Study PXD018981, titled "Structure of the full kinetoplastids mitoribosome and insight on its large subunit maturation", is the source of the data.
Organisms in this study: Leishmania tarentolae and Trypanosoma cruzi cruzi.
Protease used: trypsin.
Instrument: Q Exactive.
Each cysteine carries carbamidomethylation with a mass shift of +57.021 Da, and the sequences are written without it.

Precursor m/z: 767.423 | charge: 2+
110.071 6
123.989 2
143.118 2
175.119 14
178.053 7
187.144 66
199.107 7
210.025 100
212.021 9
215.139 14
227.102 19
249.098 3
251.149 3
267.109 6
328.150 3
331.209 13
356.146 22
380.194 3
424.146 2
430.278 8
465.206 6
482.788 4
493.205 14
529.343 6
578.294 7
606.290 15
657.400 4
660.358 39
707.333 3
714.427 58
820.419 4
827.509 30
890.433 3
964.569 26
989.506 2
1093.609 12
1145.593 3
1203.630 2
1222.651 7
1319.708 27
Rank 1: TLPEEHLGQVVGVR 99%
Mods: none; Molecular formula: C67H112N20O21; Calculated monoisotopic mass: 1532.8311 Da; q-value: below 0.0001; From protein: Uncharacterized protein (LtaPh_1612200, A0A640KCQ4); Residues: 743-756; Neutral mass: 1532.831 Da
Fragment assignments:
175.12	y1
331.21	y3
430.28	y4
529.34	y5
657.40	y6
714.43	y7
827.51	y8
964.57	y9
482.79	y9(2+)
1093.61	y10
1222.65	y11
1319.71	y12
660.36	y12(2+)
215.14	b2
707.33	b6
820.42	b7
1203.63	b11
187.14	a2
199.11	int. PE-CO
227.10	int. PE
249.10	int. EH-H2O
251.15	int. HL
267.11	int. EH
356.15	int. PEE
380.19	int. EHL
493.21	int. PEEH
606.29	int. PEEHL
110.07	imm(H)